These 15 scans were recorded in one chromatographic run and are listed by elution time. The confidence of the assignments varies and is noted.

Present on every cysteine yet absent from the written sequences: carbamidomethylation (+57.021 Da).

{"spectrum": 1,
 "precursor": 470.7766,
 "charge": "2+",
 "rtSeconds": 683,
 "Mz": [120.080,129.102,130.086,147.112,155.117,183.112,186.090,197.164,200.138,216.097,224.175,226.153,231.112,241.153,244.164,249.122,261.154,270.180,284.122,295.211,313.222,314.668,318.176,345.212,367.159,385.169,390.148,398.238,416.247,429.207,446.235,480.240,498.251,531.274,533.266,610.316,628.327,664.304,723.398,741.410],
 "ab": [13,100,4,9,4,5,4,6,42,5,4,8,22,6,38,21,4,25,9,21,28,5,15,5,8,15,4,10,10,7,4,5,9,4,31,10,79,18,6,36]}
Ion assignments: y1-H2O+ 129.102 | y1-NH3+ 130.086 | y1+ 147.112 | y2-H2O+ 226.153 | y2+ 244.164
Best match: (+43.01)-EVIQALPK (long shot); else AKLPPVCR (long shot)

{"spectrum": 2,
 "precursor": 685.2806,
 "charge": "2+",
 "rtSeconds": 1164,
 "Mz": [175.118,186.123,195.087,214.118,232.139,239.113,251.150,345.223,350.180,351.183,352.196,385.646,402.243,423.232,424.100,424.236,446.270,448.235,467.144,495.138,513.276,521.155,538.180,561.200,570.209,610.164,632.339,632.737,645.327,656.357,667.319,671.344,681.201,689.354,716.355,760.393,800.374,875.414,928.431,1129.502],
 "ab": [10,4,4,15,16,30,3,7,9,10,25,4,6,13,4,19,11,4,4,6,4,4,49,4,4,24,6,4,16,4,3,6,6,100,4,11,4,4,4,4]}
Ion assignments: y1+ 175.118 | a2+ 186.123 | b2+ 214.118 | y2+ 232.139 | y3+ 345.223 | y4+ 446.270 | a4+ 467.144 | b4+ 495.138 | y11-NH3++ 570.209 | b5+ 610.164 | y6+ 632.339 | y7-H2O+ 671.344 | b6+ 681.201 | y7+ 689.354 | y8+ 760.393 | y9+ 875.414
Best match: VNVEDAGGETLGR + an iron(III) ion in place of three protons (+52.911 Da) (site open) (very likely)

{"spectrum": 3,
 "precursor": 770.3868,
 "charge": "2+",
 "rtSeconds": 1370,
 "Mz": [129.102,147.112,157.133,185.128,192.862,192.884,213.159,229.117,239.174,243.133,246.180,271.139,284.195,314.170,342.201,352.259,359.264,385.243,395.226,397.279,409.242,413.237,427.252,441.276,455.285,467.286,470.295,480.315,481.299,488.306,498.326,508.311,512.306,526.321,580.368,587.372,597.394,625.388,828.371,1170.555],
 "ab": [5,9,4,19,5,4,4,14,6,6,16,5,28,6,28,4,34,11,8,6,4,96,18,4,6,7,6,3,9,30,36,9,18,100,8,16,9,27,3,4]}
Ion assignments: none
Best match: no confident match

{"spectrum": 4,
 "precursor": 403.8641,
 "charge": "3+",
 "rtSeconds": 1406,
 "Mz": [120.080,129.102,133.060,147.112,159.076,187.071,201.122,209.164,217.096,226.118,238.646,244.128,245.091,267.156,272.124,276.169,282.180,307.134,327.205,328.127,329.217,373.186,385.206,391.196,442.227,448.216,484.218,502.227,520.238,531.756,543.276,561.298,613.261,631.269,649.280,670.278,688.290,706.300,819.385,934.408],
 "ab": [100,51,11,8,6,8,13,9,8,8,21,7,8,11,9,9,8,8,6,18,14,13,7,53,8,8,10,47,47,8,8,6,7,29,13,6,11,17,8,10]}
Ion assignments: imm(F) 120.080 | y1-H2O+ 129.102 | y1+ 147.112 | int(GE-CO) 159.076 | int(GE) 187.071 | int(N(-17.03)F-CO) 217.096 | b4-NH3++ 244.128 | int(N(-17.03)F) 245.091 | b2+ 276.169 | b3-H2O+ 373.186 | b3+ 391.196 | y4-H2O+ 502.227 | y4+ 520.238 | y9++ 531.756 | b5+ 561.298 | y5-H2O+ 631.269 | y5+ 649.280 | y6-H2O+ 688.290 | y6+ 706.300 | b7+ 819.385 | y8+ 934.408
Best match: FKDLGEEN(-17.03)FK (likely)

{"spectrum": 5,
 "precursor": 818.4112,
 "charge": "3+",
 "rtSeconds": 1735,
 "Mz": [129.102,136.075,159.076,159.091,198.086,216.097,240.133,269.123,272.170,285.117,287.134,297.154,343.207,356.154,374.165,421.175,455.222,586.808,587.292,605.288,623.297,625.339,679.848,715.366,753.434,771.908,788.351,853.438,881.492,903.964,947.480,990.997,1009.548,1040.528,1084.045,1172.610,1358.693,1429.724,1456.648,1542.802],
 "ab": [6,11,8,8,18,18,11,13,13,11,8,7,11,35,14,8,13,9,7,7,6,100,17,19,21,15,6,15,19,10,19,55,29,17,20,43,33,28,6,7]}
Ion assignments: none
Best match: no confident match

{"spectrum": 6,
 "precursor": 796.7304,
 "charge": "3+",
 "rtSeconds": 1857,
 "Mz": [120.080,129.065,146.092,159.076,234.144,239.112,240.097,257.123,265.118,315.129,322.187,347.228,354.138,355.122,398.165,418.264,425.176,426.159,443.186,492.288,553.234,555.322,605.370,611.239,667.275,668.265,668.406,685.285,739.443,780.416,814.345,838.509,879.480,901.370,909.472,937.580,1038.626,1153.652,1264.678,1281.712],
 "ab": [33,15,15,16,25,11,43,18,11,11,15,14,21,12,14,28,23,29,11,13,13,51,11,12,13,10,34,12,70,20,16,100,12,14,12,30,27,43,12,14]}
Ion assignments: imm(F) 120.080 | y2+ 234.144 | b2-H2O+ 239.112 | b2-NH3+ 240.097 | b2+ 257.123 | int(QN(+0.98)A) 315.129 | int(ALH) 322.187 | y3+ 347.228 | b3-H2O+ 354.138 | b3-NH3+ 355.122 | y4+ 418.264 | b4-H2O+ 425.176 | b4-NH3+ 426.159 | b4+ 443.186 | b5-H2O+ 553.234 | y5+ 555.322 | b6-NH3+ 611.239 | b7-H2O+ 667.275 | b7-NH3+ 668.265 | y6+ 668.406 | b7+ 685.285 | y7+ 739.443 | b8-H2O+ 814.345 | y8+ 838.509 | b9-H2O+ 901.370 | y18++ 909.472 | y9+ 937.580 | y10+ 1038.626 | y11+ 1153.652 | y12-NH3+ 1264.678 | y12+ 1281.712
Best match: QQN(+0.98)AQGGFSSTQDTVVALHALSK (near certain)
Molecular formula: C101H162N30O37 | Explained intensity: 86% | Protein match: Alpha-2-macroglobulin (A2M, P01023) | Organism: Homo sapiens

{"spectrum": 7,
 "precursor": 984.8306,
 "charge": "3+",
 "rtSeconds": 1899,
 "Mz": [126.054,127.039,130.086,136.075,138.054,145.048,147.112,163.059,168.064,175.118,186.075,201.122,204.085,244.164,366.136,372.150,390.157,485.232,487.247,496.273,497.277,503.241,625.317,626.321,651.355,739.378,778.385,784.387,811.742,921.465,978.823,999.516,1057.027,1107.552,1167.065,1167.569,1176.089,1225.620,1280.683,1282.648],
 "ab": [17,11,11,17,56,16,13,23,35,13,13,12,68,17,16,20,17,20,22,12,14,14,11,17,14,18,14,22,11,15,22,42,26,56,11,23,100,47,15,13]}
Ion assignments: none
Best match: not identified

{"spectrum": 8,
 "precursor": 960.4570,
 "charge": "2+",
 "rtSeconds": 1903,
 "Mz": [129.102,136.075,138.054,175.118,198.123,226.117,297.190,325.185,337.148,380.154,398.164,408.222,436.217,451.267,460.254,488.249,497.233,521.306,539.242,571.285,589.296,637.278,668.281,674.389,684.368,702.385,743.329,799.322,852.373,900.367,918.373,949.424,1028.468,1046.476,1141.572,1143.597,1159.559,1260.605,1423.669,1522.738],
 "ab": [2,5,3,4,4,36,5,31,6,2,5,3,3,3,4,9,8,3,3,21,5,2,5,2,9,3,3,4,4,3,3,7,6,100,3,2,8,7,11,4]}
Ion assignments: y1-H2O+ 129.102 | imm(Y) 136.075 | int(PQ-CO) 198.123 | int(PQ) 226.117 | int(PQV) 325.185 | b3-H2O+ 380.154 | b3+ 398.164 | int(PQVY) 488.249 | b4+ 497.233 | int(PPSQE) 539.242 | int(PQVYT) 589.296 | y5+ 637.278 | int(PPSQEE) 668.281 | b6-H2O+ 743.329 | y7+ 852.373 | y8+ 949.424 | y9-H2O+ 1028.468 | y9+ 1046.476 | y10+ 1159.559 | y11+ 1260.605 | y12+ 1423.669 | y13+ 1522.738
Best match: (+43.01)-EPQVYTLPPSQEEMTK (very likely)
Molecular formula: C83H130N20O30S | Explained intensity: 76% | Protein match: Immunoglobulin heavy constant gamma 4 (IGHG4, P01861) | Organism: Homo sapiens

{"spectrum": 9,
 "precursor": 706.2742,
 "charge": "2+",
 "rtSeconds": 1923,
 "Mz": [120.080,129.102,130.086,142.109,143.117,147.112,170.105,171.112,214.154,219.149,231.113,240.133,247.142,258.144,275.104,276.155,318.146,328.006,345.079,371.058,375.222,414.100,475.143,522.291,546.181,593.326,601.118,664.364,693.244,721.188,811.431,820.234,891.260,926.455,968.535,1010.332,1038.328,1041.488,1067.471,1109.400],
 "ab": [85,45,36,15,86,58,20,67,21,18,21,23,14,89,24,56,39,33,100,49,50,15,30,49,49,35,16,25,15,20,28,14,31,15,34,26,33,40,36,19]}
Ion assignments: imm(F) 120.080 | y1-H2O+ 129.102 | y1-NH3+ 130.086 | a2+ 143.117 | y1+ 147.112 | b2+ 171.112 | int(FV-CO) 219.149 | int(FV) 247.142 | y2-H2O+ 258.144 | y2+ 276.155 | b3+ 318.146 | y3+ 375.222 | y4+ 522.291 | y5+ 593.326 | y6+ 664.364 | y7+ 811.431 | y8+ 926.455
Best match: AVM(+15.99)DDFAAFVEK with an iron(III) ion in place of three protons (+52.911 Da) (unlocalised) (very likely)
Protein match: Albumin (ALB, P02768) | Organism: Homo sapiens

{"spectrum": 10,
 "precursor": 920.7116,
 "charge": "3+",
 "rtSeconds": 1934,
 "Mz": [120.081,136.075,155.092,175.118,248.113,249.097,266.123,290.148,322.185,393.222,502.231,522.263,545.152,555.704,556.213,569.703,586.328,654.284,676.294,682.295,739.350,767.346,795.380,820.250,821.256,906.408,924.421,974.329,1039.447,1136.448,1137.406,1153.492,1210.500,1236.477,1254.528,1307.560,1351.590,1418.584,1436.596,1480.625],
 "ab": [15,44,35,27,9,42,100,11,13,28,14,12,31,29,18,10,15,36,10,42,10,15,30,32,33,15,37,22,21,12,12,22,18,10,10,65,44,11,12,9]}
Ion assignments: imm(F) 120.081 | imm(Y) 136.075 | y1+ 175.118 | b2-H2O+ 248.113 | b2-NH3+ 249.097 | b2+ 266.123 | y2+ 322.185 | y3+ 393.222 | y4+ 522.263 | y11++ 676.294 | y5+ 682.295 | y6+ 795.380 | b6+ 820.250 | b6+ M+1 821.256 | y7-H2O+ 906.408 | y7+ 924.421 | y8+ 1039.447 | y9-NH3+ 1136.448 | y9+ 1153.492 | y10+ 1254.528 | y11+ 1351.590 | y12+ 1480.625
Best match: HQPQEFPTYVEPTNDEICEAFR + an iron(III) ion in place of three protons (+52.911 Da) (site open) (very likely)

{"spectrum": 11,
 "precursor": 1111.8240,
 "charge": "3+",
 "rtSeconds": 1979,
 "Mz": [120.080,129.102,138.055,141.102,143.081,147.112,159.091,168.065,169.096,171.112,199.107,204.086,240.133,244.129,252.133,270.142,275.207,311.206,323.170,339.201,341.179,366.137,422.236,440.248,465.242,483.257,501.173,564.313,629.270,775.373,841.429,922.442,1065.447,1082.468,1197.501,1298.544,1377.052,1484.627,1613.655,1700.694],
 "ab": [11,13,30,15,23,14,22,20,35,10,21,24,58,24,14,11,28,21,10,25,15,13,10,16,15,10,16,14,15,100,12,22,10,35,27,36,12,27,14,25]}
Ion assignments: none
Best match: unidentified

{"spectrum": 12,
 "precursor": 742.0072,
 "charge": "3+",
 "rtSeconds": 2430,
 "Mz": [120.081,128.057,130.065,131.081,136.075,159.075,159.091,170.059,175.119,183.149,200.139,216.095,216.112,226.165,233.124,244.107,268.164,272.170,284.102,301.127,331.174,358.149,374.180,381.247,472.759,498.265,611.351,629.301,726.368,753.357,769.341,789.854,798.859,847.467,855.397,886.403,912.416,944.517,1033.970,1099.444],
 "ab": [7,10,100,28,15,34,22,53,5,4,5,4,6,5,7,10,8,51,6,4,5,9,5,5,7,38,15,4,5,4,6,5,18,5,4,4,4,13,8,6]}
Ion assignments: none
Best match: unidentified

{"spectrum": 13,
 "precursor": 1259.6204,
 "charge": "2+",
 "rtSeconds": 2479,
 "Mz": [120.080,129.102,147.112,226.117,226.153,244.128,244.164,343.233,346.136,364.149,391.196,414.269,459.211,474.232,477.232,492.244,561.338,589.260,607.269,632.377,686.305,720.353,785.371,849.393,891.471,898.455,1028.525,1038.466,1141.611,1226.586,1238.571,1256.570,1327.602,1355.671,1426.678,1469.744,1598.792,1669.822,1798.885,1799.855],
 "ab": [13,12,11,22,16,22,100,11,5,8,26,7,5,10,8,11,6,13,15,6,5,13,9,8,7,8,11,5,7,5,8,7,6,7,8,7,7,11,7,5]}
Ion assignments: imm(F) 120.080 | y1-H2O+ 129.102 | y1+ 147.112 | b2-H2O+ 226.117 | y2-H2O+ 226.153 | b2+ 244.128 | y2+ 244.164 | y3+ 343.233 | int(FTD-H2O) 346.136 | int(FTD) 364.149 | b3+ 391.196 | y4+ 414.269 | b4-H2O+ 474.232 | int(LFTD) 477.232 | b4+ 492.244 | y5+ 561.338 | b5-H2O+ 589.260 | b5+ 607.269 | y6+ 632.377 | b6+ 720.353 | b7+ 849.393 | y8+ 891.471 | y9+ 1028.525 | y10+ 1141.611 | y13+ 1469.744 | y14+ 1598.792 | y15+ 1669.822 | y16+ 1798.885
Best match: (+43.01)-SLFTDLEAENDVLHCVAFAVPK (very likely)
Molecular formula: C112H172N28O36S | Explained intensity: 84% | Protein match: Alpha-2-macroglobulin (A2M, P01023) | Organism: Homo sapiens

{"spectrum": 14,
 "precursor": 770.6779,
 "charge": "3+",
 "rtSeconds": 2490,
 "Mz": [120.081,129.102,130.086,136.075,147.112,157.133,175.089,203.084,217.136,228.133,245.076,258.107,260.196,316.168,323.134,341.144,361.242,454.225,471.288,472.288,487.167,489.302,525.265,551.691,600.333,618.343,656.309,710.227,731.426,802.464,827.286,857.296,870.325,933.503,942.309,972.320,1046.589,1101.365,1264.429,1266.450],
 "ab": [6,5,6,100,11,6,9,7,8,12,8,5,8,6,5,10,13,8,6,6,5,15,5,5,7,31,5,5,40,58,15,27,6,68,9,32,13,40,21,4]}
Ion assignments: imm(F) 120.081 | y1-H2O+ 129.102 | y1-NH3+ 130.086 | imm(Y) 136.075 | y1+ 147.112 | int(MA-CO) 175.089 | int(MA) 203.084 | b2+ 228.133 | int(DE) 245.076 | int(EQ) 258.107 | y2+ 260.196 | int(IMA) 316.168 | y3+ 361.242 | y4-H2O+ 471.288 | y4+ 489.302 | b5-NH3+ 525.265 | y5-H2O+ 600.333 | y5+ 618.343 | b6+ 710.227 | y6+ 731.426 | y7+ 802.464 | b7+ 857.296 | y8+ 933.503 | b8+ 972.320 | y9+ 1046.589 | b9+ 1101.365 | b10+ 1264.429
Best match: VQLSNDFDEYIMAIEQTIK with an iron(III) ion in place of three protons (+52.911 Da) (unlocalised) (very likely)
Protein match: Complement C3 (C3, P01024) | Organism: Homo sapiens

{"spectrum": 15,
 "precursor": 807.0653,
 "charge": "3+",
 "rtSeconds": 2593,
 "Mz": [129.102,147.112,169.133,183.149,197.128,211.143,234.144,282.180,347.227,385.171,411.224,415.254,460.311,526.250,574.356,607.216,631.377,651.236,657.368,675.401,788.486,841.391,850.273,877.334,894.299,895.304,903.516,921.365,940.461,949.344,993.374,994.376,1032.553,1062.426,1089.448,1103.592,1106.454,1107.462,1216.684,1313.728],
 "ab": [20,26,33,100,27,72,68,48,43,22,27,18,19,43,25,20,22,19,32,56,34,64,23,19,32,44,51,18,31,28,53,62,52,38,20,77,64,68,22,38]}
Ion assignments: y1-H2O+ 129.102 | y1+ 147.112 | a2+ 169.133 | int(LP-CO) 183.149 | b2+ 197.128 | int(LP) 211.143 | y2+ 234.144 | int(PLA) 282.180 | y3+ 347.227 | int(PTAD) 385.171 | int(PLAE) 411.224 | y4+ 460.311 | int(PLAED) 526.250 | y5+ 574.356 | y12++ 657.368 | y6+ 675.401 | y7+ 788.486 | b8+ 894.299 | y8+ 903.516 | b9+ 993.374 | b9+ M+1 994.376 | y9+ 1032.553 | y10+ 1103.592 | b10+ 1106.454 | b10+ M+1 1107.462 | y11+ 1216.684 | y12+ 1313.728
Best match: VPTADLEDVLPLAEDITNILSK with an iron(III) ion in place of three protons (+52.911 Da); the site is not settled (very likely)
Protein match: Vitamin D-binding protein (GC, P02774) | Organism: Homo sapiens

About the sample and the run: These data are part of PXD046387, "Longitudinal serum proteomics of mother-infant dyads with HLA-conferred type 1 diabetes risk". The sample was prepared from Homo sapiens. The sample: material: cord blood serum; clinical group: HLA-conferred type 1 diabetes risk; time: birth. The proteins were cleaved with trypsin. Mass spectrometer: Q Exactive HF. Fragmentation method: HCD.